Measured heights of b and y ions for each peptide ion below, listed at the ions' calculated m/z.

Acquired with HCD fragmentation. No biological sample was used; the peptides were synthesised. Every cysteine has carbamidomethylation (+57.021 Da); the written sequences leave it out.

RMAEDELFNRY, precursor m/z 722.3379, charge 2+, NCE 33
182.0812 72 [y_1]
288.1489 48 [b_2]
338.1823 50 [y_2]
359.1860 39 [b_3]
452.2252 48 [y_3]
488.2286 171 [b_4]
599.2936 65 [y_4]
603.2555 1000 [b_5]
631.8010 367 [b_10^2+]
712.3777 234 [y_5]
732.2981 574 [b_6]
841.4203 767 [y_6]
845.3822 494 [b_7]
956.4472 198 [y_7]
992.4506 275 [b_8]
1085.4899 67 [y_8]
1106.4935 157 [b_9]
1156.5270 176 [y_9]
1287.5674 155 [y_10]

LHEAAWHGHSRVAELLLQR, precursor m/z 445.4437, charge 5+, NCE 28
175.1190 177 [y_1]
208.6344 58 [y_3^2+]
226.1186 23 [b_4^2+]
251.1503 228 [b_2]
303.1775 564 [y_2]
380.1928 85 [b_3]
416.2616 1000 [y_3]
423.2063 50 [b_7^2+]
460.2686 25 [y_12^3+]
484.9130 37 [b_13^3+]
522.2671 65 [b_5]
527.9272 959 [b_14^3+]
529.3456 132 [y_4]
565.6218 478 [b_15^3+]
603.3165 68 [b_16^3+]
726.8658 32 [b_13^2+]
791.3871 524 [b_14^2+]
847.9291 147 [b_15^2+]

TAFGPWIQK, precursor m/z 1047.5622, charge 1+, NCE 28
275.1714 220 [y_2]
388.2554 317 [y_3]
574.3348 119 [y_4]
660.3140 427 [b_6]
671.3875 747 [y_5]
728.4090 1000 [y_6]
773.3981 565 [b_7]
875.4774 809 [y_7]
901.4567 212 [b_8]
946.5145 106 [y_8]